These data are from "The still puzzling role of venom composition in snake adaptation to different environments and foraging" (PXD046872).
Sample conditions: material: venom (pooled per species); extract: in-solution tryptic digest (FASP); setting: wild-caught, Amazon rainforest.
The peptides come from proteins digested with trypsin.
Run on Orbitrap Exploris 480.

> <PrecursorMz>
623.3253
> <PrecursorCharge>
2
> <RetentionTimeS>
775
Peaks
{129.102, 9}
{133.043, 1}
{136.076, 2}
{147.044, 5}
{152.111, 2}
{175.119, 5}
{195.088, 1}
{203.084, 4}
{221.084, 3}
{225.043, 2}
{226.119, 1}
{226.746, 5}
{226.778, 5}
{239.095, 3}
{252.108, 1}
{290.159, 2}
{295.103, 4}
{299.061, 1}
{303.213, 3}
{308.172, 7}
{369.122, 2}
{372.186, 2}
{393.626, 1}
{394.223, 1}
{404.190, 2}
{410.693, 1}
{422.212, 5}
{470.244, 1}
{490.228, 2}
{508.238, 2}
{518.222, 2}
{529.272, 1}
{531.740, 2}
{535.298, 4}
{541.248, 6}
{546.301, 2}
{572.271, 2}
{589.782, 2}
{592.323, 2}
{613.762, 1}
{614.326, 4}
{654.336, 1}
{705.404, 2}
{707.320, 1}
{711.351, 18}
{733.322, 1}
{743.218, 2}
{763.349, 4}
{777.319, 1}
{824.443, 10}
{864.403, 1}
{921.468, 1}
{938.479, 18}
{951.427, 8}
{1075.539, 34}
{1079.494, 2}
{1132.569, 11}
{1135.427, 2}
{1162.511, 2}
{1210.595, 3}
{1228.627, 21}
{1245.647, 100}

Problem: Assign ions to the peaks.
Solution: {"175.119": "y1 +R", "404.190": "y3 +ND", "541.248": "y4 +H", "654.336": "y5 +I", "711.351": "y6 +G", "824.443": "y7 +L", "938.479": "y8 +N", "1075.539": "y9 +H", "1132.569": "y10 +G", "308.172": "b3 +LGH", "422.212": "b4 +N", "535.298": "b5 +L", "592.323": "b6 +G", "705.404": "b7 +I", "529.272": "y9-H2O++", "290.159": "b3-H2O", "470.244": "b9-NH3++", "394.223": "a4", "614.326": "p-H2O++", "1245.647": "p"}

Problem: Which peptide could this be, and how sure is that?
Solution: LGHNLGIHNDR
Assignment confidence: almost certain, 99%

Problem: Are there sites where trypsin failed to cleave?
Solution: The peptide contains none.

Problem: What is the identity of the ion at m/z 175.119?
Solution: At m/z 175.119 the ion is y1, which denotes the last residue (R), charge 1+.